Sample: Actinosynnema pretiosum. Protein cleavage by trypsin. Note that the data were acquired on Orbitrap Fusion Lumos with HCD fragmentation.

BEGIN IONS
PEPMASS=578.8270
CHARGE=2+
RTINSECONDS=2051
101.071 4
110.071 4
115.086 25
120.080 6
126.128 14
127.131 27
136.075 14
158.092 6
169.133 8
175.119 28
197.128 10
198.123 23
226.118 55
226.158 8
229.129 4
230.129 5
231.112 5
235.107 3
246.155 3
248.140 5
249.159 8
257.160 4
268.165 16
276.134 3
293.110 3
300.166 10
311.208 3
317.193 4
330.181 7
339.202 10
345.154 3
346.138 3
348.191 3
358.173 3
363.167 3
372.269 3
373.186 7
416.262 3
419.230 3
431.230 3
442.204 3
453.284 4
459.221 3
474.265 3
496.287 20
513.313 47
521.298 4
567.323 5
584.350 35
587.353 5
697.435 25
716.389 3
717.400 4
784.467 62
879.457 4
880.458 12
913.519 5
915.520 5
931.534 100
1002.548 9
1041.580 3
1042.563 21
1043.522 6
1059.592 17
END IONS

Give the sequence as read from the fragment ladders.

Precursor m/z 578.8270, charge 2+, neutral mass 1155.639 Da.

Take water plus a proton (19.018) as the start and read the y series from the C-terminus:
y1 175.119: +156.101 = R
y2 246.155: +71.036 = A
y3 317.193: +71.038 = A
y4 416.262: +99.069 = V
y5 513.313: +97.051 = P
y6 584.350: +71.037 = A
y7 697.435: +113.085 = L/I
y8 784.467: +87.032 = S
y9 931.534: +147.067 = F
y10 1059.592: +128.058 = Q
Gap from the last y ion to MH+: 97.05 = P

b ladder, read from the N-terminal end, beginning with a proton (1.007):
b2 226.118: +225.111 = a gap that fits P + Q (order open)
b3 373.186: +147.068 = F

PQFSLAPVAAR matches; calculated mass 1155.640 Da. Caveat: nothing in these steps tells L from I.

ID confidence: near certain, 99%
Peak assignments: {"imm. Q": 101.07, "imm. F": 120.08, "y1-NH3": 158.09, "int PV-CO": 169.13, "y1": 175.12, "int PV": 197.13, "a2": 198.12, "b2": 226.12, "y2-NH3": 229.13, "int FS": 235.11, "y2": 246.16, "int QF-CO": 248.14, "y5 2+": 257.16, "int APV": 268.17, "int QF": 276.13, "y3-NH3": 300.17, "y3": 317.19, "int FSL-H2O": 330.18, "int APVA": 339.20, "int QFS-H2O": 345.15, "int FSL": 348.19, "int QFS": 363.17, "b3": 373.19, "y4": 416.26, "int FSLA": 419.23, "b4-H2O": 442.20, "y5-NH3": 496.29, "y5": 513.31, "y10-H2O 2+": 521.30, "y6-NH3": 567.32, "y6": 584.35, "y7": 697.44, "y8": 784.47, "y9-H2O": 913.52, "y9": 931.53, "y10-H2O": 1041.58, "y10-NH3": 1042.56, "y10": 1059.59}